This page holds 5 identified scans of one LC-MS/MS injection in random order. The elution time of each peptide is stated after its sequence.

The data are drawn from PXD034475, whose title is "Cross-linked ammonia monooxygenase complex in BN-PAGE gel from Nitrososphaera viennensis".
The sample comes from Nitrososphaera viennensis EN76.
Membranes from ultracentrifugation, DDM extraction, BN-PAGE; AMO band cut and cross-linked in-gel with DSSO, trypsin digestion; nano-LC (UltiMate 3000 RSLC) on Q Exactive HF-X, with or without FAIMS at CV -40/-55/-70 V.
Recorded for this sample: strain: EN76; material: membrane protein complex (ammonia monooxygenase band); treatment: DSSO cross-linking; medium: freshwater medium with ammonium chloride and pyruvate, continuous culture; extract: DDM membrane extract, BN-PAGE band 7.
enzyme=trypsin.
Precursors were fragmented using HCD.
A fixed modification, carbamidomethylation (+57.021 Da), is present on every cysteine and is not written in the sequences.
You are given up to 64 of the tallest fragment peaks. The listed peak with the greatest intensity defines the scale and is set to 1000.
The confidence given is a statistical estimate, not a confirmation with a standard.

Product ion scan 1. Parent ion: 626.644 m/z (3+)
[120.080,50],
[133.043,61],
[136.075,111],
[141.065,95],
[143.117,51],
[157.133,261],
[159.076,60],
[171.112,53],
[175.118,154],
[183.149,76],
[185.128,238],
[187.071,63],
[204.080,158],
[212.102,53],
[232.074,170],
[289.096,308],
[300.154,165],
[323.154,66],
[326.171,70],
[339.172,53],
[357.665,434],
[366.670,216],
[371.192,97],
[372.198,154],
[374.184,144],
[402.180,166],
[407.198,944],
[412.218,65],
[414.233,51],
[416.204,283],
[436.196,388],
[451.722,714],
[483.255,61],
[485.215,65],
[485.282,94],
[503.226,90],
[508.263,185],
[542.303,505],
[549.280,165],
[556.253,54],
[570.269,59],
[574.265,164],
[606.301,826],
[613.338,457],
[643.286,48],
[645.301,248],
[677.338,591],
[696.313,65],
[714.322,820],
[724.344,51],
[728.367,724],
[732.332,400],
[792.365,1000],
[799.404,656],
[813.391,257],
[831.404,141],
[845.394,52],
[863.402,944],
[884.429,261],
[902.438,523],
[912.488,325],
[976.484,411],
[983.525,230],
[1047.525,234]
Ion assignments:
133.043,a1
141.065,AS-H2O internal
143.117,GI-CO internal
157.133,AL-CO internal
159.076,AS internal
171.112,GI internal
175.118,y1
185.128,AL internal
187.071,AD internal
204.080,a2
232.074,b2
289.096,b3
300.154,LAD internal
339.172,y6^2
371.192,ALAD internal
372.198,y3-CH4SO
374.184,a4
402.180,b4
436.196,y3
485.215,b5-H2O
485.282,y4-CH4SO
503.226,b5
542.303,y5-CH4SO
549.280,y4
556.253,b6-H2O
574.265,b6
606.301,y5
613.338,y6-CH4SO
645.301,b7
677.338,y6
714.322,b8-H2O
728.367,y7-CH4SO
732.332,b8
792.365,y7
799.404,y8-CH4SO
813.391,b9-H2O
831.404,b9
845.394,y8-H2O
863.402,y8
884.429,b10-H2O
902.438,b10
912.488,y9-CH4SO
976.484,y9
983.525,y10-CH4SO
1047.525,y10
Peptide matches:
1. CAGITAASVALADAGINM(ox)R | high
Elution time: 76.2 minutes

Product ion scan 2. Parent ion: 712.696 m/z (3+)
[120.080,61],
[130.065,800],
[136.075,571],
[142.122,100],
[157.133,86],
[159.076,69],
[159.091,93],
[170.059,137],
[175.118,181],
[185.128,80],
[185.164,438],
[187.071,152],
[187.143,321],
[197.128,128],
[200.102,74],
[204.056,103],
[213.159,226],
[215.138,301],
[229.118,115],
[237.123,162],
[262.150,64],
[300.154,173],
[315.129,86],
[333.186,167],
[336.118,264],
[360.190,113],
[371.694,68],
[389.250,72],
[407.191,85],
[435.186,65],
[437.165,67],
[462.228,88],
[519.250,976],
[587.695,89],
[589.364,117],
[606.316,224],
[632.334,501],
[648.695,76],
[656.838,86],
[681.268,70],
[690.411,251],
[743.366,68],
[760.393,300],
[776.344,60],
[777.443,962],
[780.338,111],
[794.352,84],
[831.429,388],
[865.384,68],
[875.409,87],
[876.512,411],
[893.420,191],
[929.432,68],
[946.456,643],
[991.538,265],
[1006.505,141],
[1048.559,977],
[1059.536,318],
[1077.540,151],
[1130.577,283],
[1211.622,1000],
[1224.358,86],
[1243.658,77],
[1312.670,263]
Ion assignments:
136.075,imm Y
157.133,LA-CO internal
159.076,AS internal
175.118,y1
185.128,LA internal
185.164,a2
187.071,DA internal
200.102,AQ internal
213.159,b2
229.118,DL internal
262.150,y2
300.154,AID internal
315.129,DAQ internal
333.186,y3
371.694,y7-H2O^2
462.228,y4
519.250,y5
632.334,y6
743.366,y7-NH3
760.393,y7
780.338,b7
831.429,y8
875.409,b8-H2O
893.420,b8
929.432,y9-NH3
946.456,y9
1006.505,b9
1059.536,y10
1077.540,b10
1130.577,y11
1243.658,y12
Peptide matches:
1. LVSSYDDLLAIDAQIGEASR | high
Elution time: 97.6 minutes

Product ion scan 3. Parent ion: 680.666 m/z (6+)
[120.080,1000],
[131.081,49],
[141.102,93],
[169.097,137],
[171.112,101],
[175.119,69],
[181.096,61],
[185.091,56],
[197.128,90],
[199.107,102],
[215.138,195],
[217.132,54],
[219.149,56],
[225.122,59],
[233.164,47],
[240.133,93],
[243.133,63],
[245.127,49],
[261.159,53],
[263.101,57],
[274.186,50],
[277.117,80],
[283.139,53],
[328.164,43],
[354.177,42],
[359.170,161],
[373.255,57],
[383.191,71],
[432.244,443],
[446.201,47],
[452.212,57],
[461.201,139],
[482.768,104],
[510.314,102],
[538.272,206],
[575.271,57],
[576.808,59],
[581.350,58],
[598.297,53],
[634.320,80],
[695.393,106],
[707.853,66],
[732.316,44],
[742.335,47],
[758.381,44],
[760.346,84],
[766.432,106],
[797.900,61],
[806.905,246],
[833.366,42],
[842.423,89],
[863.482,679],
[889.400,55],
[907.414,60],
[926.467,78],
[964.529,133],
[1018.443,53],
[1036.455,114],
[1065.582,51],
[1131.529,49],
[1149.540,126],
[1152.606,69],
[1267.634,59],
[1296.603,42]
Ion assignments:
120.080,imm F
141.102,PA-CO internal
169.097,PA internal
171.112,IG internal
175.119,y1
181.096,PT-H2O internal
185.091,SP internal
199.107,PT internal
215.138,a2
217.132,PF-CO internal
225.122,b2-H2O
233.164,LF-CO internal
240.133,PAA internal
243.133,b2
245.127,PF internal
261.159,LF internal
263.101,FD internal
274.186,y2
277.117,FE internal
283.139,NPA internal
354.177,NPAA internal
359.170,PFN internal
373.255,y3
383.191,b4-H2O
432.244,y8^2
446.201,NSPF internal
461.201,PTFD internal
482.768,y9^2
510.314,y4
538.272,y15^3
575.271,b6
576.808,y11^2
581.350,y5
598.297,PFNPAA internal
634.320,y12^2
695.393,y6
707.853,y13^2
742.335,b8-H2O
758.381,y14^2
760.346,b8
766.432,y7
797.900,y15-H2O^2
806.905,y15^2
842.423,y16^2
863.482,y8
889.400,b9-H2O
907.414,b9
926.467,y18^2
964.529,y9
1018.443,b10-H2O
1036.455,b10
1065.582,y10
1131.529,b11-H2O
1149.540,b11
1152.606,y11
1267.634,y12
1296.603,b12
Peptide matches:
1. EIGTSSGQFELFVTTANSPFNPAAPTFDSTTPANAHVVR | high
Elution time: 96.7 minutes

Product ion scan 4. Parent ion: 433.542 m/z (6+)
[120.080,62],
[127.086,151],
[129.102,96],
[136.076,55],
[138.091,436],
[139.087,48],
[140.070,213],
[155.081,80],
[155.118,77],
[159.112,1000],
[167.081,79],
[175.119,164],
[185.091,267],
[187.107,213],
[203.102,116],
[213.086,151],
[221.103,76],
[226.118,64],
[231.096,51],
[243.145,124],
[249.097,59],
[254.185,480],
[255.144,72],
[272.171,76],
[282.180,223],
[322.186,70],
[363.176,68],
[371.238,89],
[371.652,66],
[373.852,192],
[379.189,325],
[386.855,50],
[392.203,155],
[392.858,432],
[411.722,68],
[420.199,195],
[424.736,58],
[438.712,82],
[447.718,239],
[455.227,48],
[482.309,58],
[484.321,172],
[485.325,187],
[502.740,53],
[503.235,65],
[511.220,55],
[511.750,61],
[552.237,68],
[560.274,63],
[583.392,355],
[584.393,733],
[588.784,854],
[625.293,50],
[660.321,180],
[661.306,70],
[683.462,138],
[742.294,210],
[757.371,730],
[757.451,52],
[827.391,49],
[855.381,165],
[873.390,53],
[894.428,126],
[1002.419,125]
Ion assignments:
120.080,imm F
127.086,GP-CO internal
155.081,GP internal
159.112,SV-CO internal
175.119,y1
187.107,SV internal
203.102,a2
213.086,b2-H2O
226.118,PQ internal
231.096,b2
322.186,y2
363.176,PQH internal
371.652,b6-H2O^2
373.852,y10^3
379.189,y7^2
392.858,y11^3
420.199,GPQH internal
438.712,y8-H2O^2
447.718,y8^2
502.740,y9-H2O^2
503.235,y9-NH3^2
511.750,y9^2
552.237,b9-H2O^2
560.274,y10^2
588.784,y11^2
660.321,y6
742.294,b6-H2O
757.371,y7
855.381,b7-H2O
873.390,b7
894.428,y8
1002.419,b8-H2O
Peptide matches:
1. ETEEDRLM(ox)TLSVGPQHPGSGHFR | high
Elution time: 45.6 minutes

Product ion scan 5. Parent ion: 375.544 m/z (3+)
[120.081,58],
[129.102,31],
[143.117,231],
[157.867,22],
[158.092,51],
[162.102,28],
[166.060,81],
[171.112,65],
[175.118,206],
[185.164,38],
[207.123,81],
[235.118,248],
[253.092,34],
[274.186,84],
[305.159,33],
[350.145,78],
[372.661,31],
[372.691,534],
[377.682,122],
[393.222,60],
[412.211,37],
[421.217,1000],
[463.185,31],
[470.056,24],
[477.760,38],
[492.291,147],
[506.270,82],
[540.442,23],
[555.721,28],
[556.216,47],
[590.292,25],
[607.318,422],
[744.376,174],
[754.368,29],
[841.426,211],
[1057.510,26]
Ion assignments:
120.081,imm F
143.117,a2
158.092,y1-NH3
171.112,b2
175.118,y1
207.123,PH-CO internal
235.118,PH internal
253.092,HD internal
305.159,y2-NH3
350.145,PHD internal
372.691,y6^2
393.222,y3
412.211,y7-H2O^2
421.217,y7^2
477.760,y8^2
492.291,y4
506.270,y9^2
590.292,y5-NH3
607.318,y5
744.376,y6
841.426,y7
Peptide matches:
1. LGIPHDVAFR | high
Elution time: 51.5 minutes